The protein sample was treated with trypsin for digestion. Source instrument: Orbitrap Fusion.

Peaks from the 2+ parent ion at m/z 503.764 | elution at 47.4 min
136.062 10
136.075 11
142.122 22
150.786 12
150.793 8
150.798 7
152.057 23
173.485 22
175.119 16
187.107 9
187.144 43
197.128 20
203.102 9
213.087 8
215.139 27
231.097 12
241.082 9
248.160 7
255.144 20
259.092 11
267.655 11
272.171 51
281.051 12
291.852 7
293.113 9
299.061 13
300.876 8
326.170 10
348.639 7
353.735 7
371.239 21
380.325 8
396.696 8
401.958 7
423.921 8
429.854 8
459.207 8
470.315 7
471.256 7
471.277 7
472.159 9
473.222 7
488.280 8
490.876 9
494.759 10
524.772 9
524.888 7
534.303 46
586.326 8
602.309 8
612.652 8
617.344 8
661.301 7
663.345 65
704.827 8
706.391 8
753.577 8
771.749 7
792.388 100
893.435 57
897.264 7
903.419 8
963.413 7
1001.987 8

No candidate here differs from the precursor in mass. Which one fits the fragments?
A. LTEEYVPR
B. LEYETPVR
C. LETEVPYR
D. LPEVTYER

Candidate A: LTEEYVPR. b and y ions matched: 11 for A, 3 for B, 6 for C and 2 for D.

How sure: 0.99
Peak labels: 136.075 is imm Y, 175.119 is y1, 187.144 is a2, 197.128 is b2-H2O, 203.102 is TE-CO internal, 213.087 is TE-H2O internal, 215.139 is b2, 231.097 is TE internal, 241.082 is EE-H2O internal, 255.144 is y2-NH3, 259.092 is EE internal, 267.655 is y4++, 272.171 is y2, 293.113 is EY internal, 326.170 is b3-H2O, 371.239 is y3, 396.696 is y6++, 473.222 is b4, 494.759 is precursor-H2O++, 534.303 is y4, 663.345 is y5, 792.388 is y6, 893.435 is y7